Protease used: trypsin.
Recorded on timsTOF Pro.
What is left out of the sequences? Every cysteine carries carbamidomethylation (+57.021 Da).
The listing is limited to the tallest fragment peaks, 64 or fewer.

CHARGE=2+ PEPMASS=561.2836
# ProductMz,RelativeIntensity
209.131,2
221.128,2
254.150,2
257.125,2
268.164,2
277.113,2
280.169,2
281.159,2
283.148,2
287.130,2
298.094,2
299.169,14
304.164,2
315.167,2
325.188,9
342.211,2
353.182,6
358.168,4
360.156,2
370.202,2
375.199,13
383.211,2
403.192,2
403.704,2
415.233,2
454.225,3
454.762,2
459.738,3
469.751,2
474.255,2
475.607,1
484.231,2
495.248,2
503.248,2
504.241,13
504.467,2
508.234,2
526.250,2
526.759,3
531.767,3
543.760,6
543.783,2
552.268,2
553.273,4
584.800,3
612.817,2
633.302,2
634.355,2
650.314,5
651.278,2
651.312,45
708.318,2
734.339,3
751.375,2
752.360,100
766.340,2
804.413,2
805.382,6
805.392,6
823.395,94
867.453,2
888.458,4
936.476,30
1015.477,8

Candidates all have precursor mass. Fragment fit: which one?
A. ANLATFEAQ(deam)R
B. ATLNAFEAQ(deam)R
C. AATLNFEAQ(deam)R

A, that is, ANLATFEAQ(deam)R. Count of matched b and y ions: 9 for A, 4 for B and 4 for C.

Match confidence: very high
Peak labels:
- 752.360: y(6)
- 823.395: y(7)
- 651.312: y(5)
- 936.476: y(8)
- 299.169: b(3)
- 375.199: y(3)
- 504.241: y(4)
- 353.182: b(4)-NH3
- 805.382: y(7)-H2O
- 358.168: y(3)-NH3
- 454.225: b(5)-NH3
- 459.738: y(8)-H2O++
- 734.339: y(6)-H2O
- 633.302: y(5)-H2O
- 370.202: b(4)
- 287.130: y(2)-NH3
- 281.159: b(3)-H2O
- 304.164: y(2)
- 403.192: y(7)-H2O++
- 552.268: prec-H2O++